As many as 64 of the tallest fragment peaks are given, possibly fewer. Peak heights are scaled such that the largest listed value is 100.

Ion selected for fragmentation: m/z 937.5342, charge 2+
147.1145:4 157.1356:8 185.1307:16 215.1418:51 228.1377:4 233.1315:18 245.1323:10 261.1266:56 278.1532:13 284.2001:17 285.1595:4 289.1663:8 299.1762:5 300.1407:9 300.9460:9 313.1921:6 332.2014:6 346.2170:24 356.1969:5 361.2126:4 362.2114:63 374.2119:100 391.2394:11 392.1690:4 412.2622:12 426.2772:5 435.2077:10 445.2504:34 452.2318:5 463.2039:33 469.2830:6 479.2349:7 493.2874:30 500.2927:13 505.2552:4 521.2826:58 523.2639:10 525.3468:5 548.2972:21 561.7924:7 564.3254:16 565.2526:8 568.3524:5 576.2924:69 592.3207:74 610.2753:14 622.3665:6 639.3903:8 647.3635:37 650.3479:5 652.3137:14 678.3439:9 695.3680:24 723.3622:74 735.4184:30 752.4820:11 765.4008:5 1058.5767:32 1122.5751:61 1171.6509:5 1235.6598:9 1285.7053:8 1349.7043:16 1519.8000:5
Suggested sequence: AIVAGLNLPM[Oxidation]LIEAYGGR
Est. probability: 90%
Elemental formula: C84H140N22O24S | Theoretical neutral mass: 1873.0132 Da | Matched intensity: 23% | Residues whose order the peaks leave open: A1-I2, P9-L11, G16-R18
Identified fragments: {"a2": 157.1356, "b2": 185.1307, "internal-VAG": 228.1377, "b3": 284.2001, "internal-GLN": 285.1595, "y3": 289.1663, "internal-AGLN": 356.1969, "b5": 412.2622, "y4-NH3": 435.2077, "y4": 452.2318, "y5": 523.2639, "b6": 525.3468, "y10^2": 561.7924, "b7-NH3": 622.3665, "b7": 639.3903, "y6": 652.3137, "b8": 752.4820, "y7": 765.4008, "y10-CH4SO": 1058.5767, "y10": 1122.5751, "y11": 1235.6598, "y12-CH4SO": 1285.7053, "y12": 1349.7043, "y14": 1519.8000}

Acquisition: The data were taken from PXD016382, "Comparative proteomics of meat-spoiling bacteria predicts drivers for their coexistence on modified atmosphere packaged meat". Experimental condition: material: bacterial cells; medium: meat simulation medium; time: exponential growth phase. Cleavage enzyme: trypsin. Acquired on Q Exactive HF-X with HCD.